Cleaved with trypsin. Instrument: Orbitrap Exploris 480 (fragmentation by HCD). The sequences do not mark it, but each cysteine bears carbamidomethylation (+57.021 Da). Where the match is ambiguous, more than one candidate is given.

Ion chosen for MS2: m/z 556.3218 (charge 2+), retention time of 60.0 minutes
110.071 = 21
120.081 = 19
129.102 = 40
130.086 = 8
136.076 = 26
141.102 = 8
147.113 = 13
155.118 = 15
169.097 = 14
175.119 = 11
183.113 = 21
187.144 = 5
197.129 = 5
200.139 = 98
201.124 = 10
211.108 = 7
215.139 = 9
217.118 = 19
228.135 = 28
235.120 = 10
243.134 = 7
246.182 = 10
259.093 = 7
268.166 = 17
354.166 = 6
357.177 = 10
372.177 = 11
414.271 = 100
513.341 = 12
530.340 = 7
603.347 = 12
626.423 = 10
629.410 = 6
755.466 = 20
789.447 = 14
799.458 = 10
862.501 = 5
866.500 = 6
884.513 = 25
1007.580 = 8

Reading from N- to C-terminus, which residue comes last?
Lysine (K).

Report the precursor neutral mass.
1110.629 Da = 2 × (m/z − 1.00728).

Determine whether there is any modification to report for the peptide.
Modifications to report: none.

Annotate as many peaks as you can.
- 129.102: y(1)-18
- 130.086: y(1)-17
- 141.102: PA-28 internal
- 147.113: y(1)
- 169.097: PA internal
- 197.129: VP internal
- 200.139: a(2)
- 211.108: b(2)-17
- 215.139: LE-28 internal
- 228.135: b(2)
- 243.134: LE internal
- 246.182: y(2)
- 259.093: EE internal
- 268.166: VPA internal
- 354.166: LEE-18 internal
- 357.177: b(3)
- 372.177: LEE internal
- 414.271: y(4)
- 513.341: y(5)
- 626.423: y(6)
- 755.466: y(7)
- 866.500: y(8)-18
- 884.513: y(8)

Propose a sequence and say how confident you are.
NLEELVPAVK [99%]

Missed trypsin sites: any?
No missed cleavages.

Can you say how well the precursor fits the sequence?
Compared with the calculated m/z (556.3215), the error amounts to +0.5 ppm.

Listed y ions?
y1, y2, y4, y5, y6, y7 and y8.

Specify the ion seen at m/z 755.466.
m/z 755.466 is assigned as y(7), that is, the last 7 residues (ELVPAVK), charge 1+.